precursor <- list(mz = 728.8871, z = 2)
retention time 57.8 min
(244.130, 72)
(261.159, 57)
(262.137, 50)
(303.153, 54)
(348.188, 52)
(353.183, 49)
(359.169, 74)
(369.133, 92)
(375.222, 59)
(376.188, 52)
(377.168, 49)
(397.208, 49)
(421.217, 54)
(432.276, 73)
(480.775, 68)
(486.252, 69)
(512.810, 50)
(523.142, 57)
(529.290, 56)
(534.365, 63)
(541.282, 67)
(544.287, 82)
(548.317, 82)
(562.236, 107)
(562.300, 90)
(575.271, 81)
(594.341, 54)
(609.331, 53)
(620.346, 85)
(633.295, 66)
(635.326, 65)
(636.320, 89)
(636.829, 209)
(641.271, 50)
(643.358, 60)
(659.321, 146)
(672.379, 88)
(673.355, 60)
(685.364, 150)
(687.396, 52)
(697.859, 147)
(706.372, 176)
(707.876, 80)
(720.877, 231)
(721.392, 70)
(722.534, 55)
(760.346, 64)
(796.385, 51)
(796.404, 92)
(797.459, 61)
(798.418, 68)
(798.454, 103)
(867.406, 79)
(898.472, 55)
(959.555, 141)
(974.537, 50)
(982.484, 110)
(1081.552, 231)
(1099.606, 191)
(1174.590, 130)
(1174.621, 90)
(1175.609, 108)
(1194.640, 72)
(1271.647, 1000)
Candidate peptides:
#1 (cam)-KPGGFDISLFYR (very low, 35%)
#2 K(cam)PGGFDISLFYR (very low, 5%)
#3 something else (low, 60%)
The fragments leave the site open.
Precursor neutral mass: 1455.760 Da
Labelled peaks, taking the likeliest candidate: 359.17 [internal PGGF], 376.19 [internal FDI], 421.22 [b8-H2O++], 544.29 [b5], 636.32 [y11++], 659.32 [b6], 685.36 [y5], 798.45 [y6], 1174.59 [y10], 1271.65 [y11]

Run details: The sample originates from Homo sapiens. Recorded for this sample: strain: FreeStyle 293-F; material: cells; treatment: biotinylated GCGR agonist; dose: 1 µM; time: 10 min. Digestion of the proteins employed trypsin.